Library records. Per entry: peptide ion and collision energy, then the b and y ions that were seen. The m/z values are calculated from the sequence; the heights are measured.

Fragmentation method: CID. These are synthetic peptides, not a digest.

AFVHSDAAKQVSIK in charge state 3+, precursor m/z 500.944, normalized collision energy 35
147.113 2 y1
174.118 1 y3²⁺
219.113 15 b2
228.124 1 b4²⁺
260.197 2 y2
287.682 1 y5²⁺
318.181 3 b3
329.153 3 b6²⁺
347.229 2 y3
351.729 3 y6²⁺
387.248 4 y7²⁺
400.190 2 b8²⁺
422.766 33 y8²⁺
446.297 5 y4
455.240 6 b4
464.238 5 b9²⁺
480.280 8 y9²⁺
523.796 21 y10²⁺
528.267 3 b10²⁺
542.272 2 b5
574.356 8 y5
577.801 4 b11²⁺
592.325 77 y11²⁺
621.317 5 b12²⁺
641.859 100 y12²⁺
657.299 18 b6
677.859 7 b13²⁺
702.451 3 y6
715.394 4 y13²⁺
728.336 3 b7
773.488 1 y7
799.373 7 b8
844.525 1 y8
927.468 1 b9
959.552 1 y9
1046.584 2 y10
1055.527 1 b10
1241.627 1 b12

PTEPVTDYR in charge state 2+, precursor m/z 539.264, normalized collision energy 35
175.119 1 y1
199.108 6 b2
327.166 1 y5²⁺
328.150 17 b3
338.182 100 y2
375.693 3 y6²⁺
425.203 1 b4
440.214 2 y7²⁺
453.209 3 y3
490.738 1 y8²⁺
524.271 3 b5
554.257 7 y4
625.319 2 b6
653.325 2 y5
740.346 78 b7
750.378 81 y6
879.421 29 y7
903.409 1 b8
980.468 8 y8

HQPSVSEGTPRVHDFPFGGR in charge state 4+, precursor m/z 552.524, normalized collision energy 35
175.119 1 y1
182.092 1 b3²⁺
225.608 1 b4²⁺
232.140 1 y2
266.125 22 b2
267.145 27 y5²⁺
275.143 1 b5²⁺
289.162 6 y3
311.484 1 y8³⁺
318.659 2 b6²⁺
340.679 9 y6²⁺
344.507 1 y9³⁺
363.178 1 b3
383.180 2 b7²⁺
396.540 1 y10³⁺
398.193 2 y7²⁺
411.691 2 b8²⁺
425.886 1 b12³⁺
428.891 2 y11³⁺
436.230 16 y4
450.210 4 b4
462.215 8 b9²⁺
462.574 8 y12³⁺
466.722 2 y8²⁺
471.573 8 b13³⁺
481.581 12 y13³⁺
509.915 81 b14³⁺
516.257 2 y9²⁺
524.595 6 y14³⁺
533.283 69 y5
549.278 1 b5
558.938 1 b15³⁺
586.629 4 y16³⁺
588.791 1 b11²⁺
591.289 5 b16³⁺
594.307 1 y10²⁺
615.639 2 y17³⁺
636.310 5 b6
638.326 6 b12²⁺
640.311 3 b17³⁺
642.833 36 y11²⁺
647.990 100 y18³⁺
659.318 1 b18³⁺
678.326 2 b19³⁺
680.352 13 y6
693.357 8 y12²⁺
706.855 9 b13²⁺
721.868 27 y13²⁺
764.369 25 b14²⁺
765.353 11 b7
786.389 11 y14²⁺
795.378 4 y7
822.374 3 b8
829.905 15 y15²⁺
837.903 33 b15²⁺
879.440 4 y16²⁺
886.429 1 b16²⁺
922.956 1 y17²⁺
923.422 3 b9
932.437 1 y8
971.482 1 y18²⁺
1016.985 1 b19²⁺
1020.474 1 b10
1031.506 1 y9
1035.511 1 y19²⁺
1275.644 1 b12

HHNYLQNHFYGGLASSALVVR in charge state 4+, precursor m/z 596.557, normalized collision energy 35
175.119 2 y1
187.132 1 y3²⁺
243.674 4 y4²⁺
274.187 25 y2
275.125 3 b2
279.192 2 y5²⁺
303.144 1 b7³⁺
322.708 2 y6²⁺
333.161 2 b5²⁺
366.224 7 y7²⁺
373.256 68 y3
389.168 1 b3
397.191 3 b6²⁺
397.853 1 b9³⁺
401.743 2 y8²⁺
452.207 1 b10³⁺
458.285 3 y9²⁺
471.215 4 b11³⁺
486.340 100 y4
490.222 2 b12³⁺
515.306 3 y11²⁺
522.742 5 b8²⁺
527.916 7 b13³⁺
530.951 4 y15³⁺
552.231 65 b4
557.377 45 y5
580.606 46 b15³⁺
609.617 1 b16³⁺
644.409 24 y6
665.315 5 b5
665.686 5 y18³⁺
670.372 1 y13²⁺
677.807 5 b10²⁺
704.013 65 b19³⁺
706.318 3 b11²⁺
731.441 30 y7
738.902 3 y14²⁺
749.387 2 y20³⁺
791.371 77 b13²⁺
793.374 2 b6
795.923 1 y15²⁺
802.478 19 y8
826.889 39 b14²⁺
870.406 10 b15²⁺
907.417 1 b7
913.922 3 b16²⁺
915.562 3 y9
916.494 3 y17²⁺
972.584 2 y10
998.026 4 y18²⁺
1005.982 5 b18²⁺
1029.605 1 y11
1044.476 1 b8
1055.516 1 b19²⁺